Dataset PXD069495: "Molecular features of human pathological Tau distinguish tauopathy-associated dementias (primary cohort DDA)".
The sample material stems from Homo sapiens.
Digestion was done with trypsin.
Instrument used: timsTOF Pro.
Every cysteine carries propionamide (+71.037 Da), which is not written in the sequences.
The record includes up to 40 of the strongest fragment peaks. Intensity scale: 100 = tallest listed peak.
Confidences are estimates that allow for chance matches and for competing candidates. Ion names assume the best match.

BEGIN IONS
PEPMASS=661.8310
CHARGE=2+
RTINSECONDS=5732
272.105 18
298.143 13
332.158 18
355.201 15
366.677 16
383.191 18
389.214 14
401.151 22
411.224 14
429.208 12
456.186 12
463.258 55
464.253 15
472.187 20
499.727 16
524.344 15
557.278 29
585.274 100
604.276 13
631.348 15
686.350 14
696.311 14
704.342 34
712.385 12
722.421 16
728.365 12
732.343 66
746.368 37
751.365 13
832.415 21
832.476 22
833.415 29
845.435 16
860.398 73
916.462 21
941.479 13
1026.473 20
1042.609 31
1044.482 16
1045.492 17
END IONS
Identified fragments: b5+ (585.274), b7+ (860.398), b6+ (732.343), y4+ (463.258), a6+ (704.342), a5+ (557.278), b3+ (401.151), b4+ (472.187), b9-H2O+ (1026.473), b2+ (272.105), b9+ M+1 (1045.492), b9+ (1044.482), internal PEAIFQ (686.350), internal PEAI (411.224), internal PEA (298.143)
What it could be:
1) CPEAIFQPSFL (low)
2) CPEALFQPSFL (low)
The sequence fits with Ile and with Leu.
Precursor neutral mass: 1321.647 Da